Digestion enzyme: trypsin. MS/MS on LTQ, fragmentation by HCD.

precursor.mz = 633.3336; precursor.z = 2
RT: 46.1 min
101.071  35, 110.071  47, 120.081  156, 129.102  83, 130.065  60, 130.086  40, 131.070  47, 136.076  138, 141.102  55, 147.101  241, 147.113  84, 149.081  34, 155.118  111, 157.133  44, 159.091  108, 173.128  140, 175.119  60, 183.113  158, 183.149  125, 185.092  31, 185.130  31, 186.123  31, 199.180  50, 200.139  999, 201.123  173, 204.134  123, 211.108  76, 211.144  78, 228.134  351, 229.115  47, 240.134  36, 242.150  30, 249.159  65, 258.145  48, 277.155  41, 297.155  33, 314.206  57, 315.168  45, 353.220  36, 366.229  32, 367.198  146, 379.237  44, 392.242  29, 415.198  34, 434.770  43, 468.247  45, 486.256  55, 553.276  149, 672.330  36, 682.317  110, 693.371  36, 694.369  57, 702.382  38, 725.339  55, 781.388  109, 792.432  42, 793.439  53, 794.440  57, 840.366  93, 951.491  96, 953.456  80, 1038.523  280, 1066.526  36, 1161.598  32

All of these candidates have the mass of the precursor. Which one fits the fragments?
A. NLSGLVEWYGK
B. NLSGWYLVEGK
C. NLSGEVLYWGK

Best fit: A
Matched b and y ions stand at 10 for A, 6 for B and 7 for C.

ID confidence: 99%
Assigned peaks:
ion	m/z
y1-H2O	129.102
y1-NH3	130.086
Y immonium	136.076
y1	147.113
W immonium	159.091
int. LS-CO	173.128
int. LS-H2O	183.113
y2-H2O	186.123
a2	200.139
int. LS	201.123
y2	204.134
b2-NH3	211.108
b2	228.134
int. LSG-H2O	240.134
int. LSG	258.145
b3-H2O	297.155
b3	315.168
y3	367.198
int. VEW	415.198
b5-NH3	468.247
y4	553.276
y5	682.317
y6	781.388
y8	951.491
y9	1038.523